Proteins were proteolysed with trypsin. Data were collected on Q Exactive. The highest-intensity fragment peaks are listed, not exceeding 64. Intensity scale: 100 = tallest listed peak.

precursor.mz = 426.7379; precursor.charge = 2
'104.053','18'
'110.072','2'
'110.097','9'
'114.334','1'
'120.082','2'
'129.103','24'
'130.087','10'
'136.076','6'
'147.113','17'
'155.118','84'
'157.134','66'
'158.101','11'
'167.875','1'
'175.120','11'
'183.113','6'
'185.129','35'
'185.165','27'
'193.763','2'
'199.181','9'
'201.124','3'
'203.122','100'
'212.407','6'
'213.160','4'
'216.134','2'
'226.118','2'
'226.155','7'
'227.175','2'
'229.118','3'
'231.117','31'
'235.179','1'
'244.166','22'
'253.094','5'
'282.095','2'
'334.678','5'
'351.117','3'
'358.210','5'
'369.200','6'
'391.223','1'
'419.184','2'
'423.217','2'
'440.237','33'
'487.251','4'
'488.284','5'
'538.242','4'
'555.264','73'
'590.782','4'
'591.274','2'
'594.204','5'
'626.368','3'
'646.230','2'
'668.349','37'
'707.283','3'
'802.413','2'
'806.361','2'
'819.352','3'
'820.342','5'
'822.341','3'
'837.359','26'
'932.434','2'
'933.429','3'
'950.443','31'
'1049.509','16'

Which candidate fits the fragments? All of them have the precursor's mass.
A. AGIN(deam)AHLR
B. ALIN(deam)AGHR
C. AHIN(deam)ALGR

Answer: B, ALIN(deam)AGHR.

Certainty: high
Assignments: y1 +R at 175.120, y3 +GH at 369.200, y4 +A at 440.237, y5 +N(deam) at 555.264, y6 +I at 668.349, y6(2+) at 334.678, y7(2+) +L at 391.223, b2 +AL at 185.129, y5-17 at 538.242, a2 at 157.134, imm H at 110.072